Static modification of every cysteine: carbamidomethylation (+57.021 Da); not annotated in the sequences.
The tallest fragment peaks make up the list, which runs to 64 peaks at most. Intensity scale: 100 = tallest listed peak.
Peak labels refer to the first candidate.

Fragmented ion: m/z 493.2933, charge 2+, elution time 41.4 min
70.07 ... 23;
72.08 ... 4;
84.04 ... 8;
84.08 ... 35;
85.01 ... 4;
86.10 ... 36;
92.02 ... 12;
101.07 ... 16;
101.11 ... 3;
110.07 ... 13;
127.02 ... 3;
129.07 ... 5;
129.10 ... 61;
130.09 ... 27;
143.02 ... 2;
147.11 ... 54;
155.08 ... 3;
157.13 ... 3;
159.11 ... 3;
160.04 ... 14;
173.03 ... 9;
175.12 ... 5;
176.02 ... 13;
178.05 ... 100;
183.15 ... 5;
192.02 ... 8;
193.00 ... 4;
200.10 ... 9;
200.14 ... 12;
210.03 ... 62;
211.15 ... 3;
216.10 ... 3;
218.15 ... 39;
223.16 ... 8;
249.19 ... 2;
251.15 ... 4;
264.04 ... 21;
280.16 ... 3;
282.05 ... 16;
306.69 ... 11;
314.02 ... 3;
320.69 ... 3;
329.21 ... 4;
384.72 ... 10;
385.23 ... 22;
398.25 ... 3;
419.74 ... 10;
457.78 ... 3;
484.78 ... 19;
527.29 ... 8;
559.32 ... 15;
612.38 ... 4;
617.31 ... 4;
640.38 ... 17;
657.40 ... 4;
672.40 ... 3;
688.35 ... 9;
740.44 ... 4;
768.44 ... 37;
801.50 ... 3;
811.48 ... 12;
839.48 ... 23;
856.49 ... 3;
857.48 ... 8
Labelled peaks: 147.11: y1; 218.15: y2; 457.78: y8++; 129.07: b2; 398.25: b4; 527.29: b5; 640.38: b6; 320.69: b6++; 768.44: b7; 384.72: b7++; 839.48: b8; 129.10: y1-H2O; 130.09: y1-NH3; 200.14: y2-H2O; 101.07: a2; 612.38: a6; 740.44: a7; 811.48: a8; 484.78: precursor-NH3++; 84.04: immonium E-H2O; 84.08: immonium K-NH3; 86.10: immonium L/I; 101.11: immonium K
Call: AGLREIQAK
ID confidence: 0.99
Formula: C42H76N14O13
Monoisotopic mass: 984.5716 Da
Mass error: +0.4 ppm
Explained intensity: 49%
Cleavages seen: 7 of 8
Source protein: 5-aminovalerate aminotransferase DavT (davT, Q9I6M4)
Measured neutral mass: 984.572 Da
Apparently also in the isolation window: AGSPLGQQVK/2 at m/z 492.78, with 216.10: b3; 559.32: y5; 672.40: y6; 856.49: y8

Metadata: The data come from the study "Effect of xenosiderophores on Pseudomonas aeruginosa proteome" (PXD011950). Species sampled: Pseudomonas aeruginosa PAO1. Recorded for this sample: strain: PAO1; material: cell lysate; medium: iron-starvation medium. Enzymatic digestion was performed using trypsin. The instrument was Q Exactive.